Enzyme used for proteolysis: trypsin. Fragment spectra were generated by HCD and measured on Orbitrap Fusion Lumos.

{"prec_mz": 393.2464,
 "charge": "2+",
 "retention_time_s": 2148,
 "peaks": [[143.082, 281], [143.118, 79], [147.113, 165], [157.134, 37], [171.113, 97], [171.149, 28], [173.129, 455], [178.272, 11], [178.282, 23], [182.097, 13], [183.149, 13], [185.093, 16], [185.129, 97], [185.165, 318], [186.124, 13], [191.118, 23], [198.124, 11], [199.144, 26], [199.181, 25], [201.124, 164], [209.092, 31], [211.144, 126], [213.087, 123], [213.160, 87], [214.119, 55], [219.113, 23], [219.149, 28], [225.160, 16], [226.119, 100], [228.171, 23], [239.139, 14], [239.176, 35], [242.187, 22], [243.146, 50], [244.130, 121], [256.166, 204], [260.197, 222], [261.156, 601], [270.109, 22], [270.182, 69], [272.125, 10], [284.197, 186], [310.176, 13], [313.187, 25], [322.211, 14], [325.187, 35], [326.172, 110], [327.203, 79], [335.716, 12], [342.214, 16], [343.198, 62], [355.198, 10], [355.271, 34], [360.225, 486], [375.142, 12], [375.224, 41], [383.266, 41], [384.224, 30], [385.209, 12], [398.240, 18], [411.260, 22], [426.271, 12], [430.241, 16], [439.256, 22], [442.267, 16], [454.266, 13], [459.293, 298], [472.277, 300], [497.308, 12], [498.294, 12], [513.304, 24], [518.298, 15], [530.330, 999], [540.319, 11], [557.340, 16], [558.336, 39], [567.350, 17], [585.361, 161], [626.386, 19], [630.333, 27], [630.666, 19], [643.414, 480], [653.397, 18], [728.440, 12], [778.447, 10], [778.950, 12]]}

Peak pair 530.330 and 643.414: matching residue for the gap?
That is a gap of 113.084, so it matches leucine or isoleucine (L/I) (residue mass 113.084).

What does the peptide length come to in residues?
7 residues.

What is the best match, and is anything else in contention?
[+43.0058]-VIAVVNK - 85%

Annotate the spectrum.
143.082 -> b(1); 143.118 -> internal-AV-CO; 147.113 -> y(1); 157.134 -> internal-IA-CO; 171.113 -> internal-AV; 171.149 -> internal-VV-CO; 185.129 -> internal-IA; 186.124 -> internal-VN-CO; 199.144 -> internal-VV; 214.119 -> internal-VN; 228.171 -> a(2); 243.146 -> y(2)-H2O; 244.130 -> y(2)-NH3; 256.166 -> b(2); 261.156 -> y(2); 270.182 -> internal-AVV; 284.197 -> internal-IAV; 313.187 -> internal-VVN; 322.211 -> y(6)^2; 327.203 -> b(3); 342.214 -> y(3)-H2O; 343.198 -> y(3)-NH3; 360.225 -> y(3); 383.266 -> internal-IAVV; 384.224 -> internal-AVVN; 426.271 -> b(4); 442.267 -> y(4)-NH3; 459.293 -> y(4); 513.304 -> y(5)-NH3; 530.330 -> y(5); 626.386 -> y(6)-NH3; 643.414 -> y(6)

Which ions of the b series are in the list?
b1, b2, b3 and b4.

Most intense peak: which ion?
Peak m/z 530.330 -> y(5): the last 5 residues (AVVNK), charge 1+.

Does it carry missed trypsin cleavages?
No missed cleavages.